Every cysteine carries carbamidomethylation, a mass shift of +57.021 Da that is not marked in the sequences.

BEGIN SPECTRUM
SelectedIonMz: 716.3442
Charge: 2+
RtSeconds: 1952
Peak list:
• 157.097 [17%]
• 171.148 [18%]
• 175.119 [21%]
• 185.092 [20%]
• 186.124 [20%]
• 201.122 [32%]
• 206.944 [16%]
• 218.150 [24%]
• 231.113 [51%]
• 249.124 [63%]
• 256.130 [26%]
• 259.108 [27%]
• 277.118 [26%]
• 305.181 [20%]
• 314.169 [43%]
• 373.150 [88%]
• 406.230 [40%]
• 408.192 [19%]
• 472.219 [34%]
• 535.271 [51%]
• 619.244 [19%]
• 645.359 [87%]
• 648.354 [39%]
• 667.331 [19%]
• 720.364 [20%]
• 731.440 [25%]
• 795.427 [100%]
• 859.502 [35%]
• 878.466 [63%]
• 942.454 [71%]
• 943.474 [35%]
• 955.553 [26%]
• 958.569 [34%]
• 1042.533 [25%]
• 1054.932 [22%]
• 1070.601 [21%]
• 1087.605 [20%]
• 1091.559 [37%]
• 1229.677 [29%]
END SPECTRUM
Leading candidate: EFNVM(ox)FIETSAK [firm, 99%]
Modifications: oxidation on M5 | Formula: C64H98N14O21S | Precursor mass error: -0.9 ppm | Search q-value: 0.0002
Peak assignments: 218.15 = y2; 305.18 = y3; 406.23 = y4; 535.27 = y5; 648.35 = y6; 795.43 = y7; 942.45 = y8; 277.12 = b2; 201.12 = y2-NH3; 878.47 = y8-CH4SO; 259.11 = b2-H2O; 373.15 = b3-H2O; 472.22 = b4-H2O; 249.12 = a2; 408.19 = int(M(ox)FI)

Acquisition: Sample origin: Nicotiana benthamiana. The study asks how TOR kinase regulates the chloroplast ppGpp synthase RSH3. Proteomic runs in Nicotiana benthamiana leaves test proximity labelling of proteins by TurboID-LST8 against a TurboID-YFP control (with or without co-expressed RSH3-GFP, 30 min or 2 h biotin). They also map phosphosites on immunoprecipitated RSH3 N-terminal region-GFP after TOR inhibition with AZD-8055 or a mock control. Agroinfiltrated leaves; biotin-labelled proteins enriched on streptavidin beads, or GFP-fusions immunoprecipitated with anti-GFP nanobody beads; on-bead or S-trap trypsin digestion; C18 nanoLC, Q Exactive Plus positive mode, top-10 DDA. Experimental condition: material: leaf; treatment: biotin labelling; extract: streptavidin enrichment of biotinylated proteins. Proteins were proteolysed with trypsin. Fragmentation was done with HCD.